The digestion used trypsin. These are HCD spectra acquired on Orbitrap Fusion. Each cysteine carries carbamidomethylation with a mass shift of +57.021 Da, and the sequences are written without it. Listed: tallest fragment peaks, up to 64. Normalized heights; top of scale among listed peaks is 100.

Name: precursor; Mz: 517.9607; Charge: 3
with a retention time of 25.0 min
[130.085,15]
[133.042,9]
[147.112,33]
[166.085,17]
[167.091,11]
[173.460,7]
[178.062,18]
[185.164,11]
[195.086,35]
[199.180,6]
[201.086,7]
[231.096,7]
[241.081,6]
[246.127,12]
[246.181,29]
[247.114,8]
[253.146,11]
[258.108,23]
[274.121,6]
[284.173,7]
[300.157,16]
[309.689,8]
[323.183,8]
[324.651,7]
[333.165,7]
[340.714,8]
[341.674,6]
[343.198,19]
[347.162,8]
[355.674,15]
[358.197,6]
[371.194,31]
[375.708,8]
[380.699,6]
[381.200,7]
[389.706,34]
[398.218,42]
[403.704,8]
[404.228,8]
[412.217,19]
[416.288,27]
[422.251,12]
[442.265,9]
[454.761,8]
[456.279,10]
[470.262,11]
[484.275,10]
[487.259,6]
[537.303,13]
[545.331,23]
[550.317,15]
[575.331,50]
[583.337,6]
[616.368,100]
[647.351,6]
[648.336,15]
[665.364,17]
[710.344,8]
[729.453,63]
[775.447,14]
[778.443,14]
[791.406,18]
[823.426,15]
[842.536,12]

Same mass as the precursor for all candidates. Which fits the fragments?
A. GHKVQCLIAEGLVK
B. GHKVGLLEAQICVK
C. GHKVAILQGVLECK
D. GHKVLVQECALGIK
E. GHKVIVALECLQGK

A
Count the b and y ions that match: 14 for A, 7 for B, 5 for C, 4 for D and 4 for E.

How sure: very high, 99%
Peak labels:
y6+ 616.368
y7+ 729.453
b2+ 195.086
y1+ 147.112
IAEG internal 371.194
y2+ 246.181
y4+ 416.288
y5+ 545.331
AEG internal 258.108
b7++ 412.217
EGL internal 300.157
y1-NH3+ 130.085
b6++ 355.674
b7+ 823.426
y8+ 842.536
CL-CO internal 246.127
b4+ 422.251
a2+ 167.091
imm. C(cam) 133.042
b3+ 323.183
b6+ 710.344
b6-NH3++ 347.162
b7-NH3++ 403.704
AE internal 201.086
CL internal 274.121